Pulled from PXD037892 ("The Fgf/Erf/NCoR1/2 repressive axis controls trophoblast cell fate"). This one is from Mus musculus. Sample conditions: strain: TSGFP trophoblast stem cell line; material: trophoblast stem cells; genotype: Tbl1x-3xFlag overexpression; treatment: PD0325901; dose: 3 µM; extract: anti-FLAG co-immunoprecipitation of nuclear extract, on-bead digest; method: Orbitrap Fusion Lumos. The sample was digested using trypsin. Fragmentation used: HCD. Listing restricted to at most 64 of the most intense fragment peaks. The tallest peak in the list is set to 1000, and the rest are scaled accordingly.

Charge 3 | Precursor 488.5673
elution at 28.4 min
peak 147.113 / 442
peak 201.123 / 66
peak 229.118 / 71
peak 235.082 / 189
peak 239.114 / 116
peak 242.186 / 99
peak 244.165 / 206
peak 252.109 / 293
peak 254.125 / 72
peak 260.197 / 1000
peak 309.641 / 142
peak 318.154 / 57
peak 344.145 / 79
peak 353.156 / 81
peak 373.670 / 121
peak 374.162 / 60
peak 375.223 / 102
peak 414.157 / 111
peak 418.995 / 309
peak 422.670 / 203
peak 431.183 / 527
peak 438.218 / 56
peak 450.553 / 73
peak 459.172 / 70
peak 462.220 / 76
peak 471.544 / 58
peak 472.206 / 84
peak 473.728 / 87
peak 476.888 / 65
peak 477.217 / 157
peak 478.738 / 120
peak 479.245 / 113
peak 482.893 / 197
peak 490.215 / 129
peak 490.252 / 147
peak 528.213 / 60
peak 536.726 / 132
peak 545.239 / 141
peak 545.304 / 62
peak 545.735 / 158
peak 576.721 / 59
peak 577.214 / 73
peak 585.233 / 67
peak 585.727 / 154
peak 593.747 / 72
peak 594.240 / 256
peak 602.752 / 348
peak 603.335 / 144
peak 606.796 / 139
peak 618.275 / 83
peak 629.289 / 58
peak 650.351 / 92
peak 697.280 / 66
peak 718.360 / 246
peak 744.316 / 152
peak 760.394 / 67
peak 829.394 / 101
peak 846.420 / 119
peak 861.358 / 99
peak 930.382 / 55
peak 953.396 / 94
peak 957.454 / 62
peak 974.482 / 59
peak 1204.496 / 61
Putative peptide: NHTHQQDIDDLK (prob. 99%)
Mods: none | Chemical formula: C60H94N20O23 | Matched intensity: 73% | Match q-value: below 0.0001 | Protein's organism: Mus musculus | Precursor neutral mass: 1462.680 Da
Annotated peaks:
peak 147.113 / 442 <y1>
peak 201.123 / 66 <internal-DI-CO>
peak 229.118 / 71 <internal-DI>
peak 235.082 / 189 <b2-NH3>
peak 239.114 / 116 <internal-HT>
peak 242.186 / 99 <y2-H2O>
peak 244.165 / 206 <none>
peak 252.109 / 293 <b2>
peak 254.125 / 72 <none>
peak 260.197 / 1000 <y2>
peak 309.641 / 142 <b5^2>
peak 318.154 / 57 <none>
peak 344.145 / 79 <internal-DID>
peak 353.156 / 81 <b3>
peak 373.670 / 121 <b6^2>
peak 374.162 / 60 <none>
peak 375.223 / 102 <y3>
peak 414.157 / 111 <none>
peak 418.995 / 309 <none>
peak 422.670 / 203 <b7-NH3^2>
peak 431.183 / 527 <b7^2>
peak 438.218 / 56 <none>
peak 450.553 / 73 <y11^3>
peak 459.172 / 70 <internal-DIDD>
peak 462.220 / 76 <a4>
peak 471.544 / 58 <none>
peak 472.206 / 84 <b4-H2O>
peak 473.728 / 87 <none>
peak 476.888 / 65 <none>
peak 477.217 / 157 <none>
peak 478.738 / 120 <y8-H2O^2>
peak 479.245 / 113 <none>
peak 482.893 / 197 <precursor-NH3^3>
peak 490.215 / 129 <b4>
peak 490.252 / 147 <y4>
peak 528.213 / 60 <none>
peak 536.726 / 132 <b9-NH3^2>
peak 545.239 / 141 <b9^2>
peak 545.304 / 62 <none>
peak 545.735 / 158 <b9^2 13C>
peak 576.721 / 59 <none>
peak 577.214 / 73 <none>
peak 585.233 / 67 <none>
peak 585.727 / 154 <none>
peak 593.747 / 72 <b10-H2O^2>
peak 594.240 / 256 <b10-NH3^2>
peak 602.752 / 348 <b10^2>
peak 603.335 / 144 <y5>
peak 606.796 / 139 <y10^2>
peak 618.275 / 83 <b5>
peak 629.289 / 58 <none>
peak 650.351 / 92 <none>
peak 697.280 / 66 <none>
peak 718.360 / 246 <y6>
peak 744.316 / 152 <none>
peak 760.394 / 67 <none>
peak 829.394 / 101 <y7-NH3>
peak 846.420 / 119 <y7>
peak 861.358 / 99 <b7>
peak 930.382 / 55 <none>
peak 953.396 / 94 <none>
peak 957.454 / 62 <y8-NH3>
peak 974.482 / 59 <y8>
peak 1204.496 / 61 <b10>
Probable co-eluting peptide: LRDEDDADYKPK (3+, m/z 488.90): y2 244.165, b5 629.289, y5 650.351, b6 744.316, b8 930.382